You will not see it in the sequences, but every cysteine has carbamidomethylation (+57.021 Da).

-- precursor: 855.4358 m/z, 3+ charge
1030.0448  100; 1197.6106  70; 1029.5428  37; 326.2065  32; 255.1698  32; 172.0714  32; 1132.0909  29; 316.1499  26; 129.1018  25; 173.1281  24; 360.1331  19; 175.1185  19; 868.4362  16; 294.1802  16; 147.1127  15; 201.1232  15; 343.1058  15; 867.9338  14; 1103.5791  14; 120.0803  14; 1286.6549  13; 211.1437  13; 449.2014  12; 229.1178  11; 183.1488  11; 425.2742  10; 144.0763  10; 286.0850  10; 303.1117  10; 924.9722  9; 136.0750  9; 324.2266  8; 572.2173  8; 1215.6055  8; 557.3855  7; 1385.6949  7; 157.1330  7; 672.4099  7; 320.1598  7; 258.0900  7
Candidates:
* [Carbamyl]-QMGFPLIYVEAEQVEDDRLLR [fairly high, 90%]
PTMs: carbamylation on the N-terminus | Molecular formula: C113H178N30O36S | Mass error: +4.5 ppm | Matched intensity: 30% | Bonds covered: 8 of 20 | Protein's organism: Homo sapiens | Observed mass: 2563.286 Da | Order not shown by the fragments: P5-I7, Y8-D16, R18-L20
Peak annotations:
1029.54 → y17²⁺
172.07 → b1
360.13 → b3
175.12 → y1
868.44 → y14²⁺+i
343.11 → b3-NH3
867.93 → y14²⁺
120.08 → Imm-F
144.08 → a1
286.09 → b2-NH3
303.11 → b2
136.08 → Imm-Y
324.23 → internal-PLI
557.39 → y4
672.41 → y5

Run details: Sampled organism(s): Homo sapiens. Digestion of the proteins employed trypsin. Fragmentation: HCD.